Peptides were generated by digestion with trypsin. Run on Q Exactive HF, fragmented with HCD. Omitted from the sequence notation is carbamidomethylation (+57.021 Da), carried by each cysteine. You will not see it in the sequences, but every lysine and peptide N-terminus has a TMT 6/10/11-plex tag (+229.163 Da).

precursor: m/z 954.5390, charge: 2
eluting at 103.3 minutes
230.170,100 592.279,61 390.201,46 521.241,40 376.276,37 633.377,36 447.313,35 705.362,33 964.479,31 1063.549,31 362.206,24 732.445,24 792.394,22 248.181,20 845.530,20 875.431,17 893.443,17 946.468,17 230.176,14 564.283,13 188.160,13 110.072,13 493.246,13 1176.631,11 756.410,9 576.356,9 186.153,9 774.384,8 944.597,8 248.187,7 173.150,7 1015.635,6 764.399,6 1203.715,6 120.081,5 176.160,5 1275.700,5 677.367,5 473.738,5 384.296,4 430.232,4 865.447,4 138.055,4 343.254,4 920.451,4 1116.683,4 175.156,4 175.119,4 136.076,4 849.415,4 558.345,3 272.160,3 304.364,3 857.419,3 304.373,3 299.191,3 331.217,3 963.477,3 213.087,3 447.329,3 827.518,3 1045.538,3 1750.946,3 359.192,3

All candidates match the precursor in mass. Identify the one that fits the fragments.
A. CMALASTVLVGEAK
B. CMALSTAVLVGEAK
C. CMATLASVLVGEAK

The answer is B.

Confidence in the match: 99%
Assigned peaks:
y1: 376.276
y2: 447.313
y3: 576.356
y4: 633.377
y5: 732.445
y6: 845.530
y7: 944.597
y8: 1015.635
y9: 1116.683
y10: 1203.715
b1: 390.201
b2: 521.241
b3: 592.279
b4: 705.362
b5: 792.394
b6: 893.443
b7: 964.479
b8: 1063.549
b9: 1176.631
b10: 1275.700
y3-H2O: 558.345
y6-H2O: 827.518
b5-H2O: 774.384
b6-H2O: 875.431
b7-H2O: 946.468
b8-H2O: 1045.538
a1: 362.206
a2: 493.246
a3: 564.283
a4: 677.367
a5: 764.399
a6: 865.447
int. ALS: 272.160
int. STAV: 359.192
intact tag: 230.170